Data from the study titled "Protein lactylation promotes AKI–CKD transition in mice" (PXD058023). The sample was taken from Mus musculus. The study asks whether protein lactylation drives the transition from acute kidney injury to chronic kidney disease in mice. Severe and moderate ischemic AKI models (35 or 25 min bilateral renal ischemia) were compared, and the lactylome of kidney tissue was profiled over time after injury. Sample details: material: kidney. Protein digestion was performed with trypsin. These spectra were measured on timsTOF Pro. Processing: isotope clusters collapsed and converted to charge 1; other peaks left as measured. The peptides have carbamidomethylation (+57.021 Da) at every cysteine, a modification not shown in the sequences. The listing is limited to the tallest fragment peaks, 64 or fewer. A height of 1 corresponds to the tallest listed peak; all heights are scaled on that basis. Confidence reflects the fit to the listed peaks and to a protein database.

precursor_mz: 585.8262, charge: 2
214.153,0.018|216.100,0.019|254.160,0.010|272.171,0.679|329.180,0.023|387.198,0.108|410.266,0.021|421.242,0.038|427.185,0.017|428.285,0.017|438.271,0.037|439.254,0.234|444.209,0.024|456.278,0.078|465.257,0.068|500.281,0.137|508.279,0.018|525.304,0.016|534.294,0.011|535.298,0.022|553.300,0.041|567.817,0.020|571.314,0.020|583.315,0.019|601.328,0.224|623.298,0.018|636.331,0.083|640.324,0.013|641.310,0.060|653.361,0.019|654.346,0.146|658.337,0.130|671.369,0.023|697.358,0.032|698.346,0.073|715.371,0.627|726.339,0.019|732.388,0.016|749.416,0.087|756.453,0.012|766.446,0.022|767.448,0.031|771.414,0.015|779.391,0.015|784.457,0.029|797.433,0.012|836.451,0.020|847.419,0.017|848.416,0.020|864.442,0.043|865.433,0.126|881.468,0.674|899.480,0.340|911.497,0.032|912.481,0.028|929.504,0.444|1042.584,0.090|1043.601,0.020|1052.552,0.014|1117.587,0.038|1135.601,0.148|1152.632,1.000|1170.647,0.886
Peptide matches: {"QLK[+86.0368]NTLDPR": "90%"}
Mods: hydroxyisobutyrylation on K3
Molecular formula: C50H87N15O17
Mass error: -2.2 ppm
Matched intensity: 71%
Bond coverage: 7 of 8
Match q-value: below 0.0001
Protein match: Probable D-lactate dehydrogenase, mitochondrial (Ldhd, Q7TNG8)
Residues: 467-475
Observed mass: 1169.638 Da
Order not shown by the fragments: P8-R9
Labelled peaks:
214.153,0.018 a2|216.100,0.019 unknown|254.160,0.010 y2-H2O|272.171,0.679 y2|329.180,0.023 int. K[+86.0368]N|387.198,0.108 y3|410.266,0.021 unknown|421.242,0.038 unknown|427.185,0.017 unknown|428.285,0.017 a3|438.271,0.037 b3-H2O|439.254,0.234 b3-NH3|444.209,0.024 int. NTLD|456.278,0.078 b3|465.257,0.068 y7^2+|500.281,0.137 y4|508.279,0.018 unknown|525.304,0.016 unknown|534.294,0.011 unknown|535.298,0.022 unknown|553.300,0.041 b4-NH3|567.817,0.020 unknown|571.314,0.020 unknown|583.315,0.019 y5-H2O|601.328,0.224 y5|623.298,0.018 unknown|636.331,0.083 unknown|640.324,0.013 unknown|641.310,0.060 unknown|653.361,0.019 b5-H2O|654.346,0.146 b5-NH3|658.337,0.130 unknown|671.369,0.023 b5|697.358,0.032 y6-H2O|698.346,0.073 y6-NH3|715.371,0.627 y6|726.339,0.019 unknown|732.388,0.016 unknown|749.416,0.087 unknown|756.453,0.012 unknown|766.446,0.022 b6-H2O|767.448,0.031 unknown|771.414,0.015 unknown|779.391,0.015 unknown|784.457,0.029 b6|797.433,0.012 unknown|836.451,0.020 unknown|847.419,0.017 unknown|848.416,0.020 unknown|864.442,0.043 unknown|865.433,0.126 unknown|881.468,0.674 b7-H2O|899.480,0.340 b7|911.497,0.032 y7-H2O|912.481,0.028 y7-NH3|929.504,0.444 y7|1042.584,0.090 y8|1043.601,0.020 unknown|1052.552,0.014 unknown|1117.587,0.038 unknown|1135.601,0.148 unknown|1152.632,1.000 unknown|1170.647,0.886 p